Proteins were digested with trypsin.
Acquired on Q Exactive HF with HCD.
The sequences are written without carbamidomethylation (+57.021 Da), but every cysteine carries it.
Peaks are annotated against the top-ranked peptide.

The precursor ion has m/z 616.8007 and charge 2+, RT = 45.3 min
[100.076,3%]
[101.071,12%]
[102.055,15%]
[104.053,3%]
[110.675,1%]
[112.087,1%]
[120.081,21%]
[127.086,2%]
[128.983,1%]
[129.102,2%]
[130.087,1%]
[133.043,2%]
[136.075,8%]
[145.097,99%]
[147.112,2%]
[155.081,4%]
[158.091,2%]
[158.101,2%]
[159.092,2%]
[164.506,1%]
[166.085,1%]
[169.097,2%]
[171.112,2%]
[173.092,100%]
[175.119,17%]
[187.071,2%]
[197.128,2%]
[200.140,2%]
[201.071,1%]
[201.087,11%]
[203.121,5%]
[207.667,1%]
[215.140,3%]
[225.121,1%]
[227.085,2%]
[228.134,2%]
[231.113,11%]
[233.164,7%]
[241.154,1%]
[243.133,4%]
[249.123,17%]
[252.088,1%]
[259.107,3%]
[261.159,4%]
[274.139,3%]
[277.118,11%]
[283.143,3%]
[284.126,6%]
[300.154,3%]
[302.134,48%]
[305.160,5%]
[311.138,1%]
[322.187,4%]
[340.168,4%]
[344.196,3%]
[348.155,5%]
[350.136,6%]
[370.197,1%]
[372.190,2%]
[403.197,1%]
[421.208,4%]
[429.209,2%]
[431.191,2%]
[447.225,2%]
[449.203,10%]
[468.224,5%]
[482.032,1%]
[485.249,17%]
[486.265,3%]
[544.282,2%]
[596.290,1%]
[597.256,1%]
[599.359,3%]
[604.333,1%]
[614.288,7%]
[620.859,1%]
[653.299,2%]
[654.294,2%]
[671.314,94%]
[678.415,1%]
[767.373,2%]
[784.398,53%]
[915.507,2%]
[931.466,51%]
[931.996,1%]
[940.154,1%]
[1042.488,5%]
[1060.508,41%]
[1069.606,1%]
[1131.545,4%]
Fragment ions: 173.092 is b2; 145.097 is a2; 671.314 is y5; 784.398 is y6; 931.466 is y7; 302.134 is b3; 1060.508 is y8; 120.081 is F immonium; 485.249 is y3; 175.119 is y1; 249.123 is int. EF-CO; 102.055 is E immonium; 277.118 is int. EF; 201.087 is int. AE; 449.203 is b4; 136.075 is Y immonium; 614.288 is y4; 233.164 is int. FI-CO; 350.136 is int. GEY; 284.126 is b3-H2O; 1042.488 is y8-H2O; 305.160 is y2-NH3; 468.224 is y3-NH3; 348.155 is int. AEF; 322.187 is y2; 421.208 is a4; 155.081 is b2-H2O; 261.159 is int. FI; 1131.545 is y9; 283.143 is int. YF-CO; 300.154 is int. IGE; 259.107 is int. EF-H2O; 274.139 is a3; 187.071 is int. GE; 767.373 is y6-NH3; 654.294 is y5-NH3; 171.112 is int. IG; 653.299 is y5-H2O; 158.091 is y1-NH3; 431.191 is b4-H2O; 447.225 is int. EFIG; 311.138 is int. YF; 112.087 is R-NH3 immonium
Top hit: TAEFIGEYFR (99%)
Modified residues: none | Chemical formula: C58H81N13O17 | Theoretical neutral mass: 1231.5873 Da | Explained intensity: 87% | Neutral mass: 1231.587 Da